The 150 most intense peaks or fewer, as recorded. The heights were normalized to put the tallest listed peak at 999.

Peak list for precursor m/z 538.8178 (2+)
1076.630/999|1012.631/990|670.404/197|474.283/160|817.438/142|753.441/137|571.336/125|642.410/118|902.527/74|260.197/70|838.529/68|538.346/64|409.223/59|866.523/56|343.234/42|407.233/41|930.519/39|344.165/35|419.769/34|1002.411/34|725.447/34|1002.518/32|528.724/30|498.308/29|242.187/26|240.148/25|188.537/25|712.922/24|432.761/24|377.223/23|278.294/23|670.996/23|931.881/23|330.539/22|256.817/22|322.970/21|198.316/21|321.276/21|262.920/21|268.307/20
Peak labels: 260.197 = y2; 407.233 = y3; 474.283 = b4; 571.336 = b5; 670.404 = b6; 817.438 = b7; 409.223 = b7++; 930.519 = b8; 242.187 = y2-H2O; 343.234 = y3-CH4SO; 753.441 = b7-CH4SO; 866.523 = b8-CH4SO; 642.410 = a6; 902.527 = a8; 1076.630 = prec; 344.165 = internal-PVM(ox)
Rank 1: RIGFPVM(ox)IK
Estimated confidence: high
PTMs: oxidation on M7; Chemical formula: C50H85N13O11S; Share of listed intensity explained: 58%; Protein match: Acetyl-CoA carboxylase (ACC1, Q00955); Protein positions: 244-252; Order not shown by the fragments: R1-F4

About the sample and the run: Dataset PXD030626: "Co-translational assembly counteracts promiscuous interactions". The sample analysed here came from Saccharomyces cerevisiae. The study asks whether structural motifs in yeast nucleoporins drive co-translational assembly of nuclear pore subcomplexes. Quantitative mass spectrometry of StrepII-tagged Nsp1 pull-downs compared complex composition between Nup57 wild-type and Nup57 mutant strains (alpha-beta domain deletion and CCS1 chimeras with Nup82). Sample conditions: material: affinity pull-down eluate. The digestion used trypsin. The measurements were made on Orbitrap Fusion Lumos. Fragments with a clear isotope pattern were recalculated as singly charged ions.